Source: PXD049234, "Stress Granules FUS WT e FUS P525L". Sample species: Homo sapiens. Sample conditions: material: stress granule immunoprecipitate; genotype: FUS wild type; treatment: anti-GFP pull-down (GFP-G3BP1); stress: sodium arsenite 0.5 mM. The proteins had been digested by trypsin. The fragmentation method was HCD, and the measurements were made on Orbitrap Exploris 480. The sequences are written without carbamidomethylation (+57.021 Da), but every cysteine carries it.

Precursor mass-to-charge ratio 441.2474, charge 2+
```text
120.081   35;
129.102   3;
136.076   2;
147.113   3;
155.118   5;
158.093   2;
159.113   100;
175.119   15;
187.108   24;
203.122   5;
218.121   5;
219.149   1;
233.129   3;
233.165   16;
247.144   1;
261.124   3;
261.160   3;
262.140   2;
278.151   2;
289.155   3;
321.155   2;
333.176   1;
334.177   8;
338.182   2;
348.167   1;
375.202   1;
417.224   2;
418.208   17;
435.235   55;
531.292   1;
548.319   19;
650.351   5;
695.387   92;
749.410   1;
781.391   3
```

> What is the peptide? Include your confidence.
SVFIPYR (very high)

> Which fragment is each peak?
120.08 is imm. F; 136.08 is imm. Y; 158.09 is y1-NH3; 159.11 is a2; 175.12 is y1; 187.11 is b2; 219.15 is int(VF-CO); 233.13 is int(PY-CO); 233.17 is int(FI-CO); 247.14 is int(VF); 261.12 is int(PY); 261.16 is int(FI); 321.16 is y2-NH3; 334.18 is b3; 338.18 is y2; 417.22 is y3-H2O; 418.21 is y3-NH3; 435.24 is y3; 531.29 is y4-NH3; 548.32 is y4; 695.39 is y5